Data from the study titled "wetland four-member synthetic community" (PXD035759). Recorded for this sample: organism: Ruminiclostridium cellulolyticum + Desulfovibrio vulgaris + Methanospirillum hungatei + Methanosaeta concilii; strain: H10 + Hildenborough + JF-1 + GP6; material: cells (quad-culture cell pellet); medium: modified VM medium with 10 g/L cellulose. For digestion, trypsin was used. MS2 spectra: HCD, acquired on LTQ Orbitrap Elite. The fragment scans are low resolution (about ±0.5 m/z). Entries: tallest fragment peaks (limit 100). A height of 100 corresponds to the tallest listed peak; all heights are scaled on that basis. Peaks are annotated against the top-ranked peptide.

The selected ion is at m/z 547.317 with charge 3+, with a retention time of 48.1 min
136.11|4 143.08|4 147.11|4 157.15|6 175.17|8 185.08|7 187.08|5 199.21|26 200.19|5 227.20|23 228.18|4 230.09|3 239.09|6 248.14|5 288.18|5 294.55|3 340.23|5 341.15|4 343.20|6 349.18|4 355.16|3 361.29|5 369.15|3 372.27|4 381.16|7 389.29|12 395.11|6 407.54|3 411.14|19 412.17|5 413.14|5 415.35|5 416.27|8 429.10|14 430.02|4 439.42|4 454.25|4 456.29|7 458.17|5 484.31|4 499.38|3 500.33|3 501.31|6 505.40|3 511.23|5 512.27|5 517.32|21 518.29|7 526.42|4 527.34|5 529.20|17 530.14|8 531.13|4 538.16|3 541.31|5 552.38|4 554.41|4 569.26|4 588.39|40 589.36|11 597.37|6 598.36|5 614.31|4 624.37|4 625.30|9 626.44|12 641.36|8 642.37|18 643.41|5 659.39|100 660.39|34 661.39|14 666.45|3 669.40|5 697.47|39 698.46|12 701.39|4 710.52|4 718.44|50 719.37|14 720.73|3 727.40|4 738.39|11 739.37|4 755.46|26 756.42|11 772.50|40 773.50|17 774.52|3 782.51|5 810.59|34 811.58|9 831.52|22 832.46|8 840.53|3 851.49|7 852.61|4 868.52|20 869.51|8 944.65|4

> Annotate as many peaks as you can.
ion	m/z
y1-H2O+	157.15
y1+	175.17
a2+	199.21
b2+	227.20
y2+	288.18
b3+	340.23
y3+	389.29
y4+	517.32
y4+ isotope	518.29
b5+	526.42
y5+	588.39
y5+ isotope	589.36
b12++	626.44
y6+	659.39
y6+ isotope	660.39
b7-NH3+	738.39
b7-NH3+ isotope	739.37
b7+	755.46
b7+ isotope	756.42
y7+	772.50
y7+ isotope	773.50
b8+	868.52
b8+ isotope	869.51

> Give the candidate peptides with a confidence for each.
1) ILIADDNLLAAQTLR, 0.99